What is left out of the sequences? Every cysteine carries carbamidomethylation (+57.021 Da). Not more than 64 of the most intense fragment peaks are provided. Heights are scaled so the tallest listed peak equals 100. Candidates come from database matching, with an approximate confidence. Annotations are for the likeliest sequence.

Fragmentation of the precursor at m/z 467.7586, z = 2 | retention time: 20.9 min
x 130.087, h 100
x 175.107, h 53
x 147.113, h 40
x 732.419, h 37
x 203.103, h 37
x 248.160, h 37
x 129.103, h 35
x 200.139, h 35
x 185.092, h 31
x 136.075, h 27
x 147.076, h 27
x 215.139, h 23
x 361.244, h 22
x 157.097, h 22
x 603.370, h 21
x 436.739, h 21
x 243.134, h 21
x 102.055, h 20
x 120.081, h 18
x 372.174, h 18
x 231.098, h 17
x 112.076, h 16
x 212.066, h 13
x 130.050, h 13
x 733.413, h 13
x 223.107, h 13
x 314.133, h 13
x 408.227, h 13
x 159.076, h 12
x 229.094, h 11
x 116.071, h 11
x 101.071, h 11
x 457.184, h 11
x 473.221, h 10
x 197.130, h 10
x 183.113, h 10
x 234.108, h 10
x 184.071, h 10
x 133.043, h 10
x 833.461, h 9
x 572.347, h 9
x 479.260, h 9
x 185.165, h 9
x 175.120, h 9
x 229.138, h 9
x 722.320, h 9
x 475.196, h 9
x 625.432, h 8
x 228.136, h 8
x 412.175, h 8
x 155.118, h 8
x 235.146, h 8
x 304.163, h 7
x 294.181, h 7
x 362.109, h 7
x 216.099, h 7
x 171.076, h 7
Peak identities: 147.113: y1, 248.160: y2, 361.244: y3, 603.370: y5, 732.419: y6, 833.461: y7, 203.103: b2, 129.103: y1-H2O, 130.087: y1-NH3, 408.227: y7-H2O++, 185.092: b2-H2O, 314.133: b3-H2O, 175.107: a2, 197.130: internal-IT-H2O, 215.139: internal-IT, 231.098: internal-TE, 243.134: internal-EL, 372.174: internal-ELE, 473.221: internal-TELE, 102.055: imm. E
Peptide call: TTELEITK
ID confidence: secure
Elemental formula: C40H71N9O16; Calculated mass: 933.5019 Da; Precursor error: +0.8 ppm; Share of listed intensity explained: 56%; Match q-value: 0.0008

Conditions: Digestion: trypsin. Instrument: Q Exactive HF, HCD.